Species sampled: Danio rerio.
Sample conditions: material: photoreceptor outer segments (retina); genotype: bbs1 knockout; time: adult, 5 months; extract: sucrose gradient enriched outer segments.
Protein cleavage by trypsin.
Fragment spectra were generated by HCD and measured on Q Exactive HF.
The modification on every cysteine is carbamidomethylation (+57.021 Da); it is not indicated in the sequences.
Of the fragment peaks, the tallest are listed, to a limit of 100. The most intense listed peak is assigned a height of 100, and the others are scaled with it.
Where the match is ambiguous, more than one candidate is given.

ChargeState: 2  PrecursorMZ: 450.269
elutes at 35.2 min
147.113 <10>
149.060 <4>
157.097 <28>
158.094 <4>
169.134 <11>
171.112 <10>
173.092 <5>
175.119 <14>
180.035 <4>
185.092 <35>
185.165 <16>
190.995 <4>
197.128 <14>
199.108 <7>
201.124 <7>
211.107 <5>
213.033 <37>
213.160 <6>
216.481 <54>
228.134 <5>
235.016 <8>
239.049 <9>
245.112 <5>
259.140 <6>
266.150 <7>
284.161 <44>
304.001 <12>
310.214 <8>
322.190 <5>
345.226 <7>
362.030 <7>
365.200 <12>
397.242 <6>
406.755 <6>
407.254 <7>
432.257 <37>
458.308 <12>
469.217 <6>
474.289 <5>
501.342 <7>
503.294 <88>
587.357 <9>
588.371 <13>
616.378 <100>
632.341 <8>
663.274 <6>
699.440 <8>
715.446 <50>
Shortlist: {"SPVIAGVTR": 0.99}
Intensity explained: 63%; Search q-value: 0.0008; Protein: Tubulin polymerization-promoting protein isoform X1 (tppp, A0AC58HI32); Order taken from the database: G6-T8
Ions assigned:
  157.097 a2
  158.094 y1-NH3
  169.134 int(PV-CO)
  175.119 y1
  185.092 b2
  185.165 int(VI-CO)
  197.128 int(PV)
  201.124 int(VT)
  213.160 int(VI)
  228.134 int(AGV)
  259.140 y2-NH3
  266.150 b3-H2O
  284.161 b3
  310.214 int(PVI)
  397.242 b4
  406.755 y8(2+)
  432.257 y4
  503.294 y5
  616.378 y6
  715.446 y7